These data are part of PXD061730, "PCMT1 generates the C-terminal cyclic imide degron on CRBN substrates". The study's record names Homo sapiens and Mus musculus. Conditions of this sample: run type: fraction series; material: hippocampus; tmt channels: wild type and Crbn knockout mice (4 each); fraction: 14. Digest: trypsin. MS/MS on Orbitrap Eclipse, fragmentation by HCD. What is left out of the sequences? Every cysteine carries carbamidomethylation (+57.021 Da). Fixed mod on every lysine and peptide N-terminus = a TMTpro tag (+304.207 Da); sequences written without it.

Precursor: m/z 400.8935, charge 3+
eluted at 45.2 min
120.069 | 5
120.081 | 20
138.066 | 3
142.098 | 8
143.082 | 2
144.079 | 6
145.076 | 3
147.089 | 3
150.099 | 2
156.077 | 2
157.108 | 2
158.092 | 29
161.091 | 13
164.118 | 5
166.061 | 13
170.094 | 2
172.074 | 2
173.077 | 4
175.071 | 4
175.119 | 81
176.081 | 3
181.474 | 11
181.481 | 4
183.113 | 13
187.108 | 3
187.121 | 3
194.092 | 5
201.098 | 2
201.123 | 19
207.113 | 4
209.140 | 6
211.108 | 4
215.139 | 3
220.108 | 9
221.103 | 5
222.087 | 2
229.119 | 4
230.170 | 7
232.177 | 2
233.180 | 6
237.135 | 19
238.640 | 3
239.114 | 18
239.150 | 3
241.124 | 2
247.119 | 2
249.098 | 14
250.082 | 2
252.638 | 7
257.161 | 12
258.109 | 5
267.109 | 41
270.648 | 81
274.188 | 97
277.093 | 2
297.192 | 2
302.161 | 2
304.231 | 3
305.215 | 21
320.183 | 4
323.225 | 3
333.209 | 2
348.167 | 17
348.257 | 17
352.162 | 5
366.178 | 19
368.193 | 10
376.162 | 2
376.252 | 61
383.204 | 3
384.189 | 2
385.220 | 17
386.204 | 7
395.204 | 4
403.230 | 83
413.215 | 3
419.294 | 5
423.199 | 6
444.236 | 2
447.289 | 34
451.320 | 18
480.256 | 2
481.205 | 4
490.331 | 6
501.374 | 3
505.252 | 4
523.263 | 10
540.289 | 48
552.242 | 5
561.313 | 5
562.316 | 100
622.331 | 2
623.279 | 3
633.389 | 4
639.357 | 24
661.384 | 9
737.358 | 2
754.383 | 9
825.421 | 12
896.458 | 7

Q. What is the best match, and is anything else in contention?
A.
* AADVHEVR 0.99

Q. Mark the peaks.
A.
175.119	y1 +R
274.188	y2 +V
403.230	y3 +E
540.289	y4 +H
270.648	y4²⁺
639.357	y5 +V
320.183	y5²⁺
754.383	y6 +D
825.421	y7 +A
413.215	y7²⁺
376.252	b1 +A
447.289	b2 +A
562.316	b3 +D
661.384	b4 +V
157.108	y1-H2O
158.092	y1-NH3
257.161	y2-NH3
385.220	y3-H2O
386.204	y3-NH3
523.263	y4-NH3
622.331	y5-NH3
737.358	y6-NH3
348.257	a1
419.294	a2
633.389	a4
201.123	int. EV-CO
209.140	int. VH-CO
211.108	int. EV-H2O
229.119	int. EV
237.135	int. VH
239.114	int. HE-CO
249.098	int. HE-H2O
267.109	int. HE
348.167	int. VHE-H2O
352.162	int. DVH
366.178	int. VHE
423.199	int. ADVH
481.205	int. DVHE
305.215	whole tag

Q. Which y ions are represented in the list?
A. y1, y2, y3, y4, y5, y6 and y7.

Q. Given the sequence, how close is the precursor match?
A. The deviation from the calculated m/z of 400.8934 is +0.3 ppm.

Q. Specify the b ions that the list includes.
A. b1, b2, b3 and b4.

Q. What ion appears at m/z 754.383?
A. m/z 754.383 is identified as y6, representing the last 6 residues (DVHEVR), charge 1+.